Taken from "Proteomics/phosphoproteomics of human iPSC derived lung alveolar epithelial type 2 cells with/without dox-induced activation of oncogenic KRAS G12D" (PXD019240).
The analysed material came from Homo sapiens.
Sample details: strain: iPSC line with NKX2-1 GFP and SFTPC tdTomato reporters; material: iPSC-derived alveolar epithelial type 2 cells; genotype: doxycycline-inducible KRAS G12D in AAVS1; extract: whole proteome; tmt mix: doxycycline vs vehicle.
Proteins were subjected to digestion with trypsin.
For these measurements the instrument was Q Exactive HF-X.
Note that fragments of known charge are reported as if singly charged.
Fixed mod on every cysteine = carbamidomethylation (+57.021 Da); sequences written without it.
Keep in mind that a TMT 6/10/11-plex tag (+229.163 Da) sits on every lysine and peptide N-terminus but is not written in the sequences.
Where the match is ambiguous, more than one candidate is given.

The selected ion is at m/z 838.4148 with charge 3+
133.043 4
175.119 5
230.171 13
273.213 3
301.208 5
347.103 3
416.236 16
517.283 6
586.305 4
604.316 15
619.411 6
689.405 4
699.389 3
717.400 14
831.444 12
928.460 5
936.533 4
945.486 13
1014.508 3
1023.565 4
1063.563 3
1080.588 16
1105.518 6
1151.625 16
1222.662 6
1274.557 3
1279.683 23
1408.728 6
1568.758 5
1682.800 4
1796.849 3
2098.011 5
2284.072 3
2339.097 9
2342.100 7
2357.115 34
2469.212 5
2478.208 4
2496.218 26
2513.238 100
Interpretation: ADTSLNNCEGAAGSTSEKSR
Confidence: very high
Modifications: only the fixed ones
Chemical formula: C94[13C]8H171N29[15N]2O40S
Calculated mass: 2512.2229 Da
Precursor error: -0.1 ppm
Share of listed intensity explained: 79%
Backbone bonds with an ion: 16 of 19
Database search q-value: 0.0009
Protein's organism: Homo sapiens
Neutral mass: 2512.223 Da
Stretches of unproven order: T15-E17, K18-S19
Annotation: 133.043 immonium C(cam); 175.119 y1; 230.171 whole tag; 273.213 a1; 301.208 b1; 347.103 int CEG; 416.236 b2; 517.283 b3; 586.305 b4-18; 604.316 b4; 619.411 y3; 689.405 a5; 699.389 b5-18; 717.400 b5; 831.444 b6; 928.460 b7-17; 936.533 y6; 945.486 b7; 1023.565 y7; 1063.563 y8-17; 1080.588 y8; 1105.518 b8; 1151.625 y9; 1222.662 y10; 1274.557 b10-17; 1279.683 y11; 1408.728 y12; 1568.758 y13; 1682.800 y14; 1796.849 y15; 2098.011 y18; 2513.238 parent